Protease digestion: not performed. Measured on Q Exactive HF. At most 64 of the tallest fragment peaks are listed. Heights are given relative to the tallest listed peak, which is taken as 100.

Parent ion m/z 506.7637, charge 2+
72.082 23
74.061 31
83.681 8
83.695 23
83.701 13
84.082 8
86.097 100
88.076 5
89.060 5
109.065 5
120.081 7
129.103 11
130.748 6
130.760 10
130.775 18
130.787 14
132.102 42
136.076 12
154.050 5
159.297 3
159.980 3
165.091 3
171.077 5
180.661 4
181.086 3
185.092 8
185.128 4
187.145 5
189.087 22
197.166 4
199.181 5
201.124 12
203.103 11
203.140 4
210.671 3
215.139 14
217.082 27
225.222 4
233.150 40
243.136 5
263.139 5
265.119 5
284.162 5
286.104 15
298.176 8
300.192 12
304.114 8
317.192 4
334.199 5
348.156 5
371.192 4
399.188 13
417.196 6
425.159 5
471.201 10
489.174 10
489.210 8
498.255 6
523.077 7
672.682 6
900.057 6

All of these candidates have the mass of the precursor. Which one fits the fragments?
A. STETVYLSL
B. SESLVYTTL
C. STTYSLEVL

Answer: B

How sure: very high
What each peak is: 86.097 -> imm. L/I, 132.102 -> y(1), 233.150 -> y(2), 74.061 -> imm. T, 217.082 -> b(2), 72.082 -> imm. V, 189.087 -> a(2), 286.104 -> b(3)-H2O, 215.139 -> y(2)-H2O, 399.188 -> b(4)-H2O, 136.076 -> imm. Y, 201.124 -> int. SL, 300.192 -> int. SLV, 203.103 -> int. TT, 185.092 -> int. TT-H2O, 304.114 -> b(3), 417.196 -> b(4), 498.255 -> precursor-NH3 2+, 334.199 -> y(3), 265.119 -> int. YT, 263.139 -> int. VY